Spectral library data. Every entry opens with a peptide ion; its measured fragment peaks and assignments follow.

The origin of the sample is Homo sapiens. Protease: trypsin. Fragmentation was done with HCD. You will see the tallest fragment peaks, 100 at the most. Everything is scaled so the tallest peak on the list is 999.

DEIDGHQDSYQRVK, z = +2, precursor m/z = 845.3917
110.070 128 H immonium
125.525 35
130.085 39 y1-NH3
133.532 39
133.698 33
135.032 34
155.079 37
161.143 43
189.975 40
191.190 39
195.087 100 int GH
199.558 35
217.081 193 a2
245.076 466 b2
246.180 66 y2
317.250 39
323.147 47 int GHQ
338.220 38
358.161 138 b3
358.217 40
361.443 47
378.982 43
385.044 43
402.283 86 y3
473.190 50 b4
505.497 43
530.339 92 y4
531.203 44
580.792 278 y9^2
600.799 42 y10-NH3^2
609.303 658 y10^2
639.271 182
640.282 74
658.314 66 y11-NH3^2
666.299 43
666.817 518 y11^2
667.334 364
693.415 76 y5
694.438 42
714.854 59 y12-NH3^2
722.803 299 b12^2
723.370 441 y12^2
758.355 62
763.346 51 b13-H2O^2
772.334 225 b13^2
779.394 97
780.437 344 y6
781.337 209
787.881 219 y13^2
788.903 86
792.888 76
793.721 39
794.087 45
795.328 210 b7
806.400 50
806.874 43
827.393 59
827.900 112
828.398 133
836.389 581 precursor-H2O^2
836.886 999 precursor-NH3^2
842.835 44
851.043 43
895.462 417 y7
896.493 95
910.347 219 b8
911.368 68
943.067 45
972.148 45
1006.531 110
1023.514 497 y8
1160.614 79
1161.627 91
1211.096 47
1217.597 189 y10
1218.648 124
1326.600 69
1332.625 396 y11
1410.424 49
1519.465 50
1693.841 61
Confidence: 99%

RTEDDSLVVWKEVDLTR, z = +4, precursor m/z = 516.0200
101.071 134
102.055 165 E immonium
110.072 549
115.087 45
116.071 82
119.050 64
120.081 684
127.087 232
129.066 101
129.102 999
130.065 130
130.086 230
132.081 95
136.076 662
141.066 80
143.118 95
145.098 45
147.113 226
157.097 64
157.133 46
158.092 83 y1-NH3
159.077 107
159.092 464 W immonium
159.112 61
169.097 78
170.060 124
171.149 268
173.092 88
173.129 310
175.119 477 y1
183.113 118
185.092 104
185.165 124
187.087 77
187.107 74
187.144 113
197.129 101
199.144 43
199.180 174
201.123 278
213.087 171
215.103 70
215.139 112
226.154 234
229.118 88
233.165 79
235.144 84
240.133 69
243.133 70
244.165 46
258.158 122 b2
260.197 45
286.152 96
298.155 225
304.159 187
315.181 45
375.197 145
383.192 87
389.250 255 y3
430.746 109 y7^2
431.240 44
432.220 109
444.220 64 int WKE
485.787 75
488.207 73
489.241 539
501.274 100
502.224 144 b4
504.277 189 y4
523.784 162 y8^2
543.293 86 int VWKE
559.286 137
573.323 76 y9^2
586.330 83
587.275 310
603.348 305 y5
604.342 106
614.326 215
617.252 523 b5
618.245 157
622.852 76 y10^2
623.346 97
669.435 83
676.287 92 a6
686.274 239 b6-H2O
687.267 83
701.360 79
704.283 529 b6
727.414 134
732.388 770 y6
789.368 226 a7
798.479 84
812.424 200
817.364 301 b7
860.483 431 y7
862.475 70
869.514 43
891.472 70
916.436 99 b8
1046.564 160 y8
Confidence: 99%

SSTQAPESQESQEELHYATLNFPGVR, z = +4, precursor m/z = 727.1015
110.072 61 H immonium
120.082 292 F immonium
129.067 49
136.077 42 Y immonium
147.077 62 a2
175.073 72 b2
175.121 93 y1
181.063 26
199.073 32
199.109 82 int PE-CO
200.105 27 int QA
212.105 58 int TQ-H2O
214.636 195 y4^2
216.100 113 int SQ
227.104 173 int PE
228.136 27 int LN
230.115 191 int TQ
234.125 46
240.099 76
243.136 28 int EL
258.110 142 b3-H2O
283.143 25 int TQA-H2O
288.171 60 y5^2
296.126 24 int PES-H2O
301.155 27 int TQA
314.138 58 int PES
327.132 50 int ESQ-H2O
331.212 71 y3
345.144 72 int ESQ
355.072 59
368.159 83
386.172 74 b4-H2O
404.181 82 b4
411.238 76 y4-NH3
422.171 64
424.187 27
428.266 999 y4
429.093 26
430.199 24
439.197 109
440.181 100
442.197 101 int PESQ
457.207 117 b5-H2O
458.195 84 b5-NH3
474.192 58
475.219 393 b5
482.261 26
571.238 132 int PESQE
575.335 268 y5
637.844 88 y11^2
642.277 60
647.788 30
648.282 52
689.379 527 y6
694.382 73 y12^2
700.349 28
701.329 49
724.335 54
729.317 54
765.337 27
799.384 48
802.463 111 y7
805.061 112
806.370 59
806.854 52
811.061 225 y21^3
814.417 61 y14-H2O^2
823.429 142 y14^2
829.066 49
835.065 59
870.416 27
878.450 65 y15-H2O^2
878.949 147 y15-NH3^2
887.462 109 y15^2
903.512 237 y8
916.419 26 b9
920.425 24
921.973 43 y16-H2O^2
922.463 60 y16-NH3^2
929.422 27
930.437 27
930.976 380 y16^2
974.554 234 y9
978.466 25
986.483 96 y17-H2O^2
986.983 129 y17-NH3^2
989.956 24
995.494 261 y17^2
1002.949 27
1044.434 46
1051.014 79 y18-NH3^2
1060.018 56
1095.032 59
1103.048 101 y19^2
1137.618 240 y10
1158.556 29 y20-H2O^2
1167.556 55 y20^2
1216.598 55
1274.681 92 y11
1612.670 27
Confidence: 99%